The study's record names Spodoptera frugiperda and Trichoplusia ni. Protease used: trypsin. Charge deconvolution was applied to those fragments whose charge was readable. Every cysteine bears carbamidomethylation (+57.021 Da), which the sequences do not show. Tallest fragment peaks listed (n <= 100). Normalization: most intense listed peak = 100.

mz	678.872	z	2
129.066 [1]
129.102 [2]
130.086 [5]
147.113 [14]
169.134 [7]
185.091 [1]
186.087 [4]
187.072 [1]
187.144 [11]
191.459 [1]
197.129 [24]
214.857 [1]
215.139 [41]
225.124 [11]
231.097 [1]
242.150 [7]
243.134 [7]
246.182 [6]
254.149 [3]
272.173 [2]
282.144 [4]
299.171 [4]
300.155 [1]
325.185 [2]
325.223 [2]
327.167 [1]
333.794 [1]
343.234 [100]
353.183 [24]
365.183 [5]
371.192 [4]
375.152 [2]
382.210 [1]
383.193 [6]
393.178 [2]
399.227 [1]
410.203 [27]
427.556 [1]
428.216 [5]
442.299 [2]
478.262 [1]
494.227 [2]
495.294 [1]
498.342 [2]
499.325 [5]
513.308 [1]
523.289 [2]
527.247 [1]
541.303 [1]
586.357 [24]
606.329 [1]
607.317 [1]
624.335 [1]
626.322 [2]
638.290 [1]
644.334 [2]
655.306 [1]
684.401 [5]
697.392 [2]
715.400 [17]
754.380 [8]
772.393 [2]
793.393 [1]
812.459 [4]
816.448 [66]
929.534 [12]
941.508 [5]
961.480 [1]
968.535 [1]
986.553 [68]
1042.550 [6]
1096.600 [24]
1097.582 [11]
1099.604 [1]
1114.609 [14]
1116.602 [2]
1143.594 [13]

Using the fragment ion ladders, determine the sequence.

The neutral mass calculated from the precursor m/z 678.872 and charge 2+ is 1355.729 Da.

The y-ion series, read from the C-terminus, with a start of 19.018 (water plus a proton):
y1 147.113: +128.095 = K
y2 246.182: +99.069 = V
y3 343.234: +97.052 = P
y4 442.299: +99.065 = V
y5 499.325: +57.026 = G
y6 586.357: +87.032 = S
y7 715.400: +129.043 = E
y8 816.448: +101.048 = T
y9 929.534: +113.086 = L/I
y10 986.553: +57.019 = G
y11 1114.609: +128.056 = Q
Last y ion to whole peptide (MH+): 242.13 = possibly E + L/I, or K + N (order not shown)

In the b series, reading runs from the N-terminus and begins at a proton (1.007):
b2 243.134: +242.127 = possibly E + L/I, or K + N (order not shown)
b3 371.192: +128.058 = Q
b4 428.216: +57.024 = G
b5 541.303: +113.087 = L/I

Together the steps give [242.127 Da]QGLTESGVPVK, with each open stretch written as its mass. L is written for L/I.

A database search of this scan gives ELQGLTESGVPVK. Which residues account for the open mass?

242.127 Da is EL, whose residues add up to 242.127.
Peptide mass: 1355.730 Da (calculated).

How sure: firm, 99%
Matched peaks: 129.102 is y1-H2O; 130.086 is y1-NH3; 147.113 is y1; 169.134 is int VP-CO; 186.087 is int QG; 197.129 is int VP; 215.139 is a2; 225.124 is b2-H2O; 231.097 is int TE; 242.150 is int LQ; 243.134 is b2; 246.182 is y2; 254.149 is int GVP; 299.171 is int LQG; 325.223 is y3-H2O; 343.234 is y3; 353.183 is b3-H2O; 371.192 is b3; 375.152 is int TESG; 410.203 is b4-H2O; 428.216 is b4; 442.299 is y4; 499.325 is y5; 523.289 is b5-H2O; 541.303 is b5; 586.357 is y6; 624.335 is b6-H2O; 697.392 is y7-H2O; 715.400 is y7; 816.448 is y8; 929.534 is y9; 968.535 is y10-H2O; 986.553 is y10; 1096.600 is y11-H2O; 1097.582 is y11-NH3; 1114.609 is y11